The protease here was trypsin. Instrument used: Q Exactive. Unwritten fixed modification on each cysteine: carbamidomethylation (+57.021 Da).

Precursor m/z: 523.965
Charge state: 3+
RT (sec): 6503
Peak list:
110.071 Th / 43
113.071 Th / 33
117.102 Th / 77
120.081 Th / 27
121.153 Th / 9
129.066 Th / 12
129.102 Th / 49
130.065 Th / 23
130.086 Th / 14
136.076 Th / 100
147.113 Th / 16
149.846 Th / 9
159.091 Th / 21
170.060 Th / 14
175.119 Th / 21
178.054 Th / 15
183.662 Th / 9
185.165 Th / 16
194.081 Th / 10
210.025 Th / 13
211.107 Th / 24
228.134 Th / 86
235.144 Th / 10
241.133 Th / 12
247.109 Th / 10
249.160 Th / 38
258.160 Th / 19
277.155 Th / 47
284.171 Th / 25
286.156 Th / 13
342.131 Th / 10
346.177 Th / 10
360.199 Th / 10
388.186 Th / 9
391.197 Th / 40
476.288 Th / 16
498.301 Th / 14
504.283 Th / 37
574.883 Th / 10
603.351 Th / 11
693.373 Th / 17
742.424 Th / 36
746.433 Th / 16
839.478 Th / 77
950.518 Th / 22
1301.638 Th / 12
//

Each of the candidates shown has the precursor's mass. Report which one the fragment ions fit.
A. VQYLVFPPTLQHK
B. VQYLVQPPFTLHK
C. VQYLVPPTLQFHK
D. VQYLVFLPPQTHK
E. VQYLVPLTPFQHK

Option B. Matched b and y ions per candidate: 6 for A, 9 for B, 6 for C, 6 for D and 6 for E.

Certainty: 0.99
Fragment annotation:
147.113 → y(1)
284.171 → y(2)
498.301 → y(4)
742.424 → y(6)
839.478 → y(7)
228.134 → b(2)
391.197 → b(3)
504.283 → b(4)
603.351 → b(5)
129.102 → y(1)-H2O
130.086 → y(1)-NH3
950.518 → y(8)-NH3
211.107 → b(2)-NH3
476.288 → a(4)
249.160 → YL-CO internal
277.155 → YL internal
346.177 → PFT internal
693.373 → PPFTLH internal
110.071 → imm H
120.081 → imm F
136.076 → imm Y